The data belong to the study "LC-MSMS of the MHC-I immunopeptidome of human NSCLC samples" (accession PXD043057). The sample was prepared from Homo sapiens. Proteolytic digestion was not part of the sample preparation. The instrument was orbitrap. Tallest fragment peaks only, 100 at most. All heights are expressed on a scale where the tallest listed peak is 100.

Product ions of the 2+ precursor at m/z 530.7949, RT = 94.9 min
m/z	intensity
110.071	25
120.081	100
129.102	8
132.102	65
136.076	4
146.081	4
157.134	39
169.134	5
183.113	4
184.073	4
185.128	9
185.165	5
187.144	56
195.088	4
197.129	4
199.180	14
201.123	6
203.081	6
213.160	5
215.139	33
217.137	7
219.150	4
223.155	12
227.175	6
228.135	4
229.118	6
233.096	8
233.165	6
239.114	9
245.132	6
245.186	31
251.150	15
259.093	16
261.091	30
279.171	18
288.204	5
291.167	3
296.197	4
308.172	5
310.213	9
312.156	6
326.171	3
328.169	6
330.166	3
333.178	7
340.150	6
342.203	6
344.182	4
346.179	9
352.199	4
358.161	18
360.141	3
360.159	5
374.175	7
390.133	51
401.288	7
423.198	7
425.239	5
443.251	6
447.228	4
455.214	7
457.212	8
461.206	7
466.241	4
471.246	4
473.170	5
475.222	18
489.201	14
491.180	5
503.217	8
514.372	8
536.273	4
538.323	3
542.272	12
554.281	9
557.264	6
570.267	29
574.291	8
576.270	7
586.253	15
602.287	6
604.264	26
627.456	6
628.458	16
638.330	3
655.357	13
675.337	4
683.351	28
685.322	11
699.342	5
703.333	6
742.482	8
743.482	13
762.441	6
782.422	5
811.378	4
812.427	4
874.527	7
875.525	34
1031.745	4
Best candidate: HLGDFLVFL
Match confidence: firm
Modifications: none | Elemental formula: C53H77N11O12 | Theoretical neutral mass: 1059.5753 Da | Precursor error: -0.1 ppm | Matched intensity: 29% | Bond coverage: 7 of 8 | Protein match: Probable E3 ubiquitin-protein ligase HERC1 (HERC1, Q15751) | Protein's organism: Homo sapiens | Order not fixed by the main ion series: H1-L2
Fragment ions: 110.071: H immonium; 120.081: F immonium; 132.102: y1; 223.155: a2; 251.150: b2; 279.171: y2; 308.172: b3; 333.178: b6-H2O 2+; 423.198: b4; 542.272: a5; 570.267: b5; 655.357: a6; 683.351: b6; 782.422: b7
Probably mixed in: AIMDLLLRL/2 at m/z 529.33, with 185.128: b2; 288.204: y2; 401.288: y3; 514.372: y4; 627.456: y5; 742.482: y6